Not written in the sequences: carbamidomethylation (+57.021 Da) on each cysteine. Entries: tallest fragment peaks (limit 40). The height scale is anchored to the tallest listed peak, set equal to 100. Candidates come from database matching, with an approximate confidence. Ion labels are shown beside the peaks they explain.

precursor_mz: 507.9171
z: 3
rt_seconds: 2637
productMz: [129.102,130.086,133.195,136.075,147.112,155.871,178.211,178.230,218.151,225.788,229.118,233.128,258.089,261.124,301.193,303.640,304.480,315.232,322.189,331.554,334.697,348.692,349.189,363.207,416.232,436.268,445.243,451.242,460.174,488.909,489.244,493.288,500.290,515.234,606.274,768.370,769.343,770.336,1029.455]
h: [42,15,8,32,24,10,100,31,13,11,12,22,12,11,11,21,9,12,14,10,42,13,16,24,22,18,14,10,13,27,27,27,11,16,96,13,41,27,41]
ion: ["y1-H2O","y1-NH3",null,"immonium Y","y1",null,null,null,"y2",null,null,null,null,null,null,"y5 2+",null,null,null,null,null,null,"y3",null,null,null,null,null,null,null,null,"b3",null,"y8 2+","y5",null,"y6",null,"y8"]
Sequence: LK[GG]HPYYPCMAK
ID confidence: very strong
Also possible: none
Molecular formula: C69H104N18O17S2
Monoisotopic mass: 1520.7268 Da
Error: +1.7 ppm
Intensity explained: 42%
Bonds covered: 6 of 10
Source protein: Ubiquitin carboxyl-terminal hydrolase 24 (USP24, Q9UPU5)
Position in protein: 2153-2163
Stretches of unproven order: L1-H3, P4-Y5, P7-C8

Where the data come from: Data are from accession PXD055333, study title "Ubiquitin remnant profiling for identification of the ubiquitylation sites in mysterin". Derived from Homo sapiens. Conditions of this sample: strain: HEK293T; material: cells; genotype: mysterin wild type overexpression; extract: K-ε-GG ubiquitin remnant peptide enrichment. Proteolytic enzyme: trypsin. The peptide ions were fragmented by HCD; the mass spectrometer was Orbitrap Fusion Lumos.